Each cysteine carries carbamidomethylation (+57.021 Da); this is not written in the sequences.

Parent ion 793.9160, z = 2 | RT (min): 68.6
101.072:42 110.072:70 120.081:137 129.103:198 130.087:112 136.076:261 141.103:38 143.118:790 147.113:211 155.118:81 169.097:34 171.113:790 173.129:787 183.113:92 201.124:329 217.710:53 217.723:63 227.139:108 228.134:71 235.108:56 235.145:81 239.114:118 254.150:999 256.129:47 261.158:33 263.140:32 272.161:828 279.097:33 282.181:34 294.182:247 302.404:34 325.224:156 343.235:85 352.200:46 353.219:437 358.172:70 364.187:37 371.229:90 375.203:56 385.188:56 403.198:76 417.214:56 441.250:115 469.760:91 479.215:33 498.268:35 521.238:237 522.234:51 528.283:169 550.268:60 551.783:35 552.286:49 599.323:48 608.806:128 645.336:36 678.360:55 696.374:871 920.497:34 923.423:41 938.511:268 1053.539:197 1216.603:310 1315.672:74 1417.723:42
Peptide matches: {"AVTVYDK(+114.04)PASFFK": "99%"}
Theoretical neutral mass: 1585.8140 Da
Error: +2.1 ppm
Explained intensity: 88%
Bond coverage: 11 of 12
Fragment ions:
imm. F 120.081
y1-H2O 129.103
y1-NH3 130.087
imm. Y 136.076
internal PA-CO 141.103
a2 143.118
y1 147.113
internal PA 169.097
b2 171.113
internal VT-CO 173.129
internal VT-H2O 183.113
internal VT 201.124
internal SF 235.108
internal VY-CO 235.145
b3-H2O 254.150
internal PAS 256.129
internal VY 263.140
b3 272.161
internal YD 279.097
y2 294.182
a4 343.235
b4-H2O 353.219
internal DK(+114.04) 358.172
internal TVY 364.187
b4 371.229
internal PASF 403.198
y3 441.250
y7(2+) 469.760
internal TVYD 479.215
internal K(+114.04)PAS 498.268
internal YDK(+114.04) 521.238
y4 528.283
internal PASFF 550.268
y5 599.323
y9(2+) 608.806
y6-H2O 678.360
y6 696.374
y7-H2O 920.497
y7 938.511
y8 1053.539
y9 1216.603
y10 1315.672

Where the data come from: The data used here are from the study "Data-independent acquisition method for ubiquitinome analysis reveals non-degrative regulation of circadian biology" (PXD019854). Sample source (organism): Homo sapiens. Sample details: strain: U2OS; material: cells; treatment: MG132 (proteasome inhibitor); dose: 10 µM; time: 4 h; medium: DMEM with 10% fetal bovine serum; extract: diGly (K-ε-GG) antibody enrichment; fraction: pool P1. Protease used: trypsin. Acquired on Q Exactive with HCD.